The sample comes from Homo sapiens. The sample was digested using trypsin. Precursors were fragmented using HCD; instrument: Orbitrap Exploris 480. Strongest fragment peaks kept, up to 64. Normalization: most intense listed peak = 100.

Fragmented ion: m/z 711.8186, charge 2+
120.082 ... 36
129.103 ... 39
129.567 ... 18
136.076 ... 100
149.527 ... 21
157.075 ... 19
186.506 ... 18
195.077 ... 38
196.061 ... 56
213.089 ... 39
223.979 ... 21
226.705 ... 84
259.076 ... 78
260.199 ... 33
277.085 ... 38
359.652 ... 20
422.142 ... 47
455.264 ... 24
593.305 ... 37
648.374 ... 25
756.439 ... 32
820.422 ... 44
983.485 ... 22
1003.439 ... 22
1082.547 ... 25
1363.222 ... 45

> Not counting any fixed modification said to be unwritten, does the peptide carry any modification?
Yes. Modification entry: oxidation on M2 and oxidation on M8.

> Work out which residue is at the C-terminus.
Lysine (K)

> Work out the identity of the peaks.
260.20 is y2 +LK, 593.31 is y5 +AM(+15.99)D, 820.42 is y7 +NI, 983.49 is y8 +Y, 277.09 is b2 +EM(+15.99), 129.10 is y1-H2O, 1082.55 is y9-CH4SO, 213.09 is b2-CH4SO, 259.08 is b2-H2O, 422.14 is b3-H2O, 136.08 is imm. Y

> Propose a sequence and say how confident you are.
EM(+15.99)YYNIAM(+15.99)DLK 99%

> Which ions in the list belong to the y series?
y2, y5, y7 and y8.

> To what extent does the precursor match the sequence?
From the calculated m/z, 711.8176, an error of +1.4 ppm follows.

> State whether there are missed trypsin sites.
Missed sites: 0.